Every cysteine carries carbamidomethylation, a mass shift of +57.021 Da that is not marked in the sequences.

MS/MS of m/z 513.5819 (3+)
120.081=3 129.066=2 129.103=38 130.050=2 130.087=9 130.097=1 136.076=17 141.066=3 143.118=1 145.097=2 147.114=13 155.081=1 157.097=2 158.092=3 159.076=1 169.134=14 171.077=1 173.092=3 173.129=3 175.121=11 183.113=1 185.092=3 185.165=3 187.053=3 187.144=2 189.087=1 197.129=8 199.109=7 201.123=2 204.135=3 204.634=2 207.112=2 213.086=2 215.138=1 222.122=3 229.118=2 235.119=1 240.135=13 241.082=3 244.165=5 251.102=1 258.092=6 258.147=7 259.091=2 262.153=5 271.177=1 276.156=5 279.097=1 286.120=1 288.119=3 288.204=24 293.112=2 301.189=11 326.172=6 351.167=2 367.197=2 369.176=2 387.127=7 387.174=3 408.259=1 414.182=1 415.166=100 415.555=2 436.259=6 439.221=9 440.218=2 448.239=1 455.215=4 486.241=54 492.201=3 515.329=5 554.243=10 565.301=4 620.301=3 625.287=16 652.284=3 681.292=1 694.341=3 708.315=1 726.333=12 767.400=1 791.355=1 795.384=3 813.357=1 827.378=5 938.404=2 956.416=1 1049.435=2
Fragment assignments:
147.11,y1 +K
276.16,y2 +E
439.22,y3 +Y
554.24,y4 +D
625.29,y5 +A
726.33,y6 +T
827.38,y7 +T
956.42,y8 +E
258.15,b2 +EK
129.10,y1-H2O
130.09,y1-NH3
708.32,y6-H2O
938.40,y8-H2O
240.14,b2-H2O
436.26,b4-H2O
565.30,b5-H2O
694.34,b6-H2O
795.38,b7-H2O
288.12,internal TAD
326.17,internal PVE
455.22,internal PVEE
136.08,imm. Y
Proposed peptide: EKPVEETTADYEK
Probability: 0.99
Mods: none
Chemical formula: C66H103N15O27
Calculated monoisotopic mass: 1537.7148 Da
Error: +5.9 ppm
Backbone bonds with an ion: 9 of 12
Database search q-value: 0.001
Neutral mass: 1537.724 Da
Residues the ladder does not order: E1-K2, P3-E5

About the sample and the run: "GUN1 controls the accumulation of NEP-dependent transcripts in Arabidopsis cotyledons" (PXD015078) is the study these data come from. The sample was obtained from Arabidopsis thaliana. Soluble protein extracts from 6-day-old seedlings grown on plates with or without the plastid translation inhibitor lincomycin were analysed by DDA proteomics to find chloroplast transit peptide fragments. Wild type and gun1 mutants were compared; the runs here are wild type (Col-0) only. Soluble proteins from ground 6 DAS seedlings in HEPES buffer, short SDS-PAGE, in-gel trypsin digestion; nanoLC on a 40 cm C18 column, 60 min gradient, Q Exactive HF DDA (top 30). Sample details: strain: Col-0; genotype: wild type; material: seedlings (cotyledons); treatment: none (no lincomycin); time: 6 days after sowing; extract: soluble protein fraction. Peptides were generated by digestion with trypsin.